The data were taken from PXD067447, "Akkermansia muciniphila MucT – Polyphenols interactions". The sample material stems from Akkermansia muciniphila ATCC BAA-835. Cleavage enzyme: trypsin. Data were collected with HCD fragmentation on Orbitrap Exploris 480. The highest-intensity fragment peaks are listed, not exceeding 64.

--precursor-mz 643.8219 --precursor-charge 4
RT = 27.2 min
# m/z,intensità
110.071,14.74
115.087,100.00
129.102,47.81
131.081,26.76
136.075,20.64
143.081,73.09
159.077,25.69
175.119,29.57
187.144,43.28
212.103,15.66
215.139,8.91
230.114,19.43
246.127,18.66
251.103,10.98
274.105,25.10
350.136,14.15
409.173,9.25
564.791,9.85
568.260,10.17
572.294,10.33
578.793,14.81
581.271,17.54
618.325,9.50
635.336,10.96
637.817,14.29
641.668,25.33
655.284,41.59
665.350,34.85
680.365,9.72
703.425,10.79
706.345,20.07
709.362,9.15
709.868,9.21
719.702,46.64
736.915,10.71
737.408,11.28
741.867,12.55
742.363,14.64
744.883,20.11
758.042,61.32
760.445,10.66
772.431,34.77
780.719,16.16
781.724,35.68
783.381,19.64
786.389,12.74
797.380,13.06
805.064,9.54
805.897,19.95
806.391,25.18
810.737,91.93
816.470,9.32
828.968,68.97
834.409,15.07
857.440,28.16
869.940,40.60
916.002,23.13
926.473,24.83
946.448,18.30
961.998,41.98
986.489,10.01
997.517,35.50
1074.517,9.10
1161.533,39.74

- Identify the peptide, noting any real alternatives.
  1. AASADYAALKQAHISQYKSMFDR	99%

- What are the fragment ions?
  y(1) = 175.119, y(4) = 568.260, y(5) = 655.284, y(6) = 783.381, y(7) = 946.448, y(8) = 1074.517, y(9) = 1161.533, y(9)^2+ = 581.271, y(10)^2+ = 637.817, y(11)^2+ = 706.345, y(12)^2+ = 741.867, y(13)^2+ = 805.897, y(14)^2+ = 869.940, y(15)^2+ = 926.473, y(16)^2+ = 961.998, y(16)^3+ = 641.668, y(17)^2+ = 997.517, y(17)^3+ = 665.350, y(18)^3+ = 719.702, y(19)^3+ = 758.042, y(20)^3+ = 781.724, y(21)^3+ = 810.737, b(2) = 143.081, b(3) = 230.114, b(9) = 834.409, y(13)-NH3^2+ = 797.380, b(3)-H2O = 212.103, b(12)-H2O^2+ = 572.294, a(2) = 115.087, int(AS-CO) = 131.081, int(AS) = 159.077, int(SAD) = 274.105, int(ADY) = 350.136, H immonium = 110.071, Y immonium = 136.075, y(12)^2+ M+1 = 742.363